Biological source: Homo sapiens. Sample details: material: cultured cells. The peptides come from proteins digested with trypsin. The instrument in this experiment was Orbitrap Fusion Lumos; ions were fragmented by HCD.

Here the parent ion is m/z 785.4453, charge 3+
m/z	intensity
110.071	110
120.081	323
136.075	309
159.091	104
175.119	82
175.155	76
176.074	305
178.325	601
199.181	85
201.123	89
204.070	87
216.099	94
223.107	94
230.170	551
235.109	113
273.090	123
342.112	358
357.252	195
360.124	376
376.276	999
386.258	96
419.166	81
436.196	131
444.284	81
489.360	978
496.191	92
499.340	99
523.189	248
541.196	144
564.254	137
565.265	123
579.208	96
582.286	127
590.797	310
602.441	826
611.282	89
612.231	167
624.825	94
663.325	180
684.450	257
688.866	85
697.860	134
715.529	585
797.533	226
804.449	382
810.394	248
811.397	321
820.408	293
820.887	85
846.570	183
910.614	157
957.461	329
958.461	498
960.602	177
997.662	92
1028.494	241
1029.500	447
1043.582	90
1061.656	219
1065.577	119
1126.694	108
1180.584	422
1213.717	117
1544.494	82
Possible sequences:
* MK[TMT6plex]LSDFNDITNMLLLK[TMT6plex] | 0.99
Mods: a TMT 6/10/11-plex tag on K2 and a TMT 6/10/11-plex tag on K16; Chemical formula: C100[13C]8H182N22[15N]2O29S2; Theoretical neutral mass: 2353.3155 Da; Error: -0.6 ppm; Taxon: Homo sapiens; Observed mass: 2353.314 Da
Peak labels: 376.276 y1 +K[TMT6plex] | 489.360 y2 +L | 602.441 y3 +L | 715.529 y4 +L | 846.570 y5 +M | 960.602 y6 +N | 1061.656 y7 +T | 804.449 b5 | 1065.577 b7 +FN | 1180.584 b8 +D | 590.797 b8²⁺ | 697.860 b10²⁺ +IT | 820.408 b12²⁺ +NM | 582.286 b8-NH3²⁺ | 688.866 b10-H2O²⁺ | 811.397 b12-H2O²⁺ | 201.123 int LS | 216.099 int TN | 120.081 imm F | 230.170 tag ion